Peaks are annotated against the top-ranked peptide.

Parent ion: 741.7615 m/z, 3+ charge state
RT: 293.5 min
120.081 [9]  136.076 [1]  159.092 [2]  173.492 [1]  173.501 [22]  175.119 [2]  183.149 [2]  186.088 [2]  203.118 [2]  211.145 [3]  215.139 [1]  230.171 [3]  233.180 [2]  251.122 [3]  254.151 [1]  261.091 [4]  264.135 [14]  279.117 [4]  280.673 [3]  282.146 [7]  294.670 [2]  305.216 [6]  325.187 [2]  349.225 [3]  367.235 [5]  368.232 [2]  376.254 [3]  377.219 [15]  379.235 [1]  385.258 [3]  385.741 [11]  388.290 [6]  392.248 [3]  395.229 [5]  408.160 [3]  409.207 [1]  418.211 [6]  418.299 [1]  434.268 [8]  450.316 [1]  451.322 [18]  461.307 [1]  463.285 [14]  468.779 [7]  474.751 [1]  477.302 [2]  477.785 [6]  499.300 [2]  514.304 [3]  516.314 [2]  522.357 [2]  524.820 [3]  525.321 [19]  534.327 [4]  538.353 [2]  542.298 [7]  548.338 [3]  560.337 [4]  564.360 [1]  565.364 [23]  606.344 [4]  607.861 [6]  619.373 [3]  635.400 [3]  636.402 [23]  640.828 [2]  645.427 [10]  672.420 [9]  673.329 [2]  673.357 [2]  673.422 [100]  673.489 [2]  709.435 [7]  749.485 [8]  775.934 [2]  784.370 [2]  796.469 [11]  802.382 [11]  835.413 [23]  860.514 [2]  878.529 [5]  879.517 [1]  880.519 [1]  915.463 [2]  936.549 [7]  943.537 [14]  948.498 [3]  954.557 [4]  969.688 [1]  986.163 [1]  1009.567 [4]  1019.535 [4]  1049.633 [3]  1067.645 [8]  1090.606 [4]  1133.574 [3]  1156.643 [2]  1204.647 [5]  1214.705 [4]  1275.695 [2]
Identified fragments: 120.08 imm. F, 183.15 int PL-CO, 186.09 int AN, 211.15 int PL, 251.12 int FM-CO, 261.09 int ME, 264.14 int PPS-H2O, 279.12 int FM, 282.15 int PPS, 305.22 whole tag, 379.24 int APLP, 392.25 b1, 395.23 int LPPS, 408.16 int FME, 451.32 y1, 463.29 b2, 542.30 int PPSIF, 548.34 y2-NH3, 560.34 b3, 565.36 y2, 619.37 y3-NH3, 636.40 y3, 645.43 a4, 673.42 b4, 749.49 y4, 775.93 y11^2+, 860.51 y5-H2O, 878.53 y5, 936.55 b7-H2O, 954.56 b7, 1009.57 y6, 1049.63 b8-H2O, 1067.65 b8, 1156.64 y7, 1214.71 b9
Sequence: (tmtpro)-SAPLPPSIFMELANK(tmtpro)
Certainty: firm
Calculated monoisotopic mass: 2222.2630 Da
Bond coverage: 12 of 14
Organism: Mus musculus
Neutral mass: 2222.263 Da
Termini: one end was not made by the enzyme

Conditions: Source organism: Mus musculus. Digestion of the proteins employed trypsin. Acquisition details: instrument Orbitrap Fusion, fragmentation HCD.